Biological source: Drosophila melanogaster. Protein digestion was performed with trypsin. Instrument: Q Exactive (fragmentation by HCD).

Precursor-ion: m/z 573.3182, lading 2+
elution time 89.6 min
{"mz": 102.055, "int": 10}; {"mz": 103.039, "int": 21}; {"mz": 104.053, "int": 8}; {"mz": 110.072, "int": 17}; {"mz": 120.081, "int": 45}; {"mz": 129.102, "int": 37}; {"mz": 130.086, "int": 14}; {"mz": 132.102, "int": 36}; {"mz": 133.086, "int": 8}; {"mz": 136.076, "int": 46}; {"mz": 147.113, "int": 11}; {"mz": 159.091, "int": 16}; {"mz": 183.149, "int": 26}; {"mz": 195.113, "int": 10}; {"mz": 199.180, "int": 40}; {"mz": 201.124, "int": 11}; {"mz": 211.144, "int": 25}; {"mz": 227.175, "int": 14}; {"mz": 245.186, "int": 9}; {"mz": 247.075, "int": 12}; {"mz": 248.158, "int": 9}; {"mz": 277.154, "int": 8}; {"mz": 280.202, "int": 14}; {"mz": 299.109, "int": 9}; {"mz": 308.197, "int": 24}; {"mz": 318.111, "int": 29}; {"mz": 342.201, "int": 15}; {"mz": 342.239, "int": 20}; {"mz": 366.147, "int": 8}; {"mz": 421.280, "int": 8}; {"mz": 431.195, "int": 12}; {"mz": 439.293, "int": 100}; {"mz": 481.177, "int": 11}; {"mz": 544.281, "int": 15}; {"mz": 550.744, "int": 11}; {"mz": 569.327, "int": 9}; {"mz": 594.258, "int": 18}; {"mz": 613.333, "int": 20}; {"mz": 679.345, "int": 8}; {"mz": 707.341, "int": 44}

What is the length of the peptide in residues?
It has 10 residues.

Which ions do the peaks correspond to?
ion	m/z
y1	132.102
y2	245.186
y3	342.239
y4	439.293
b2	227.175
b3	342.201
b5	544.281
b6	707.341
y4-18	421.280
a2	199.180
a6	679.345
int(PI-28)	183.149
int(PP)	195.113
int(PI)	211.144
int(DM)	247.075
int(PPI)	308.197
int(DMA)	318.111
int(MAY)	366.147
int(LDMA)	431.195
int(DMAY)	481.177
Imm-M	104.053
Imm-Y	136.076

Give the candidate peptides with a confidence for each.
LLDMAYPPII
Conf.: confident

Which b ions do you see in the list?
b2, b3, b5 and b6.

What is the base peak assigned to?
m/z 439.293 = y4; the last 4 residues (PPII), charge 1+.

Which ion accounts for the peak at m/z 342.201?
m/z 342.201 represents b3, namely the first 3 residues (LLD), charge 1+.

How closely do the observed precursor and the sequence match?
The calculated value is m/z 573.3174, and the resulting error is +1.4 ppm.